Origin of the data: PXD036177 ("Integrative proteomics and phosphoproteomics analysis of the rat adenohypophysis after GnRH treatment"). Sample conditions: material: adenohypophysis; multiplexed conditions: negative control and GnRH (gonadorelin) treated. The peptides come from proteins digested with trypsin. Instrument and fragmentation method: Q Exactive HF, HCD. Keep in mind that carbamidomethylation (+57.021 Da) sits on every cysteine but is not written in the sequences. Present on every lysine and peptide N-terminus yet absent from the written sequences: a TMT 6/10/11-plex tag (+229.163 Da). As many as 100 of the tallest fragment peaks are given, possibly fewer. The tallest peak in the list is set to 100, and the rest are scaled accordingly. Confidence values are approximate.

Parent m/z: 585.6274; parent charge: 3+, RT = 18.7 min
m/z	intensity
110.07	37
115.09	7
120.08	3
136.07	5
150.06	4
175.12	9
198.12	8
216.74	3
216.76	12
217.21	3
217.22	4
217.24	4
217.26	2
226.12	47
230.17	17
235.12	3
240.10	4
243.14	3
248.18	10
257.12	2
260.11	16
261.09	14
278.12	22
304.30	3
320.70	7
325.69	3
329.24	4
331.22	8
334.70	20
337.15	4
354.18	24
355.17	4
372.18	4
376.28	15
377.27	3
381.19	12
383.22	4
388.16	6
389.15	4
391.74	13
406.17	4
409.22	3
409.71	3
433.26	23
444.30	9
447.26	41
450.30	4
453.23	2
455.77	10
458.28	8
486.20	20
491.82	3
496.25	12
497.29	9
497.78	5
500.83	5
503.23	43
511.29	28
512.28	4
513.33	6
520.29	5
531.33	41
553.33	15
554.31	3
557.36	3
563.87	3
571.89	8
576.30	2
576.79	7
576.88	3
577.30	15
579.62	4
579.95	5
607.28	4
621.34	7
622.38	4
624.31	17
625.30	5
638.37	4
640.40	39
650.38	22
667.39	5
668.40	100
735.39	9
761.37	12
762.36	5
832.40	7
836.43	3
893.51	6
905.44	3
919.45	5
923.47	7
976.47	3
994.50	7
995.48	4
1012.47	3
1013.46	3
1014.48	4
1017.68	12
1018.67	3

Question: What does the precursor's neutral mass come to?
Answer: In daltons, 1753.860, from (m/z − 1.00728) × 3.

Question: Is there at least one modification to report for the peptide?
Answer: None.

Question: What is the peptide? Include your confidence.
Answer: VEYNTSAHQSSFR
P(correct): 0.99

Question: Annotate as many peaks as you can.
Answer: 110.07 is imm. H; 120.08 is imm. F; 136.07 is imm. Y; 175.12 is y1; 230.17 is tag ion; 329.24 is b1; 372.18 is y6-H2O²⁺; 381.19 is y6²⁺; 409.22 is y3; 458.28 is b2; 496.25 is y4; 579.62 is precursor-H2O³⁺; 579.95 is precursor-NH3³⁺; 607.28 is y5-NH3; 621.34 is b3; 624.31 is y5; 735.39 is b4; 761.37 is y6; 832.40 is y7; 836.43 is b5; 919.45 is y8; 923.47 is b6; 994.50 is b7